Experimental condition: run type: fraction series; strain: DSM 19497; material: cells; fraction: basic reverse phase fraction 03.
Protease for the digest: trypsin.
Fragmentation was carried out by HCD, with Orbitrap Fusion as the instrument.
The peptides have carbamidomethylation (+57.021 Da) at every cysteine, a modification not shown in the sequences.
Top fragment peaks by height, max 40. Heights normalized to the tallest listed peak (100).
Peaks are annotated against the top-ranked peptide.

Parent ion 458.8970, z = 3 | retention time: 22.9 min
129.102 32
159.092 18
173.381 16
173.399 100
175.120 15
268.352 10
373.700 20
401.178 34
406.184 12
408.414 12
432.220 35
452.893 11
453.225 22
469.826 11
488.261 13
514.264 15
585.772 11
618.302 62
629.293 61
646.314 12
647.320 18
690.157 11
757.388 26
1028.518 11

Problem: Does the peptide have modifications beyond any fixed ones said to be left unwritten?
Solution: Negative.

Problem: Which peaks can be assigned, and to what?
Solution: 175.120 is y1 +R, 432.220 is y3 +QE, 618.302 is y4 +W, 373.700 is y5^2+ +K, 401.178 is b3 +RED, 514.264 is b4 +L, 629.293 is b5 +D, 757.388 is b6 +K, 452.893 is prec-H2O^3+, 453.225 is prec-NH3^3+, 159.092 is imm. W

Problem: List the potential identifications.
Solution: REDLDKWQER (prob. 99%)

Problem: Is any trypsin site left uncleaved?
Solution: 2, located after R1 and K6.

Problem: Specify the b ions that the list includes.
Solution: b3, b4, b5 and b6.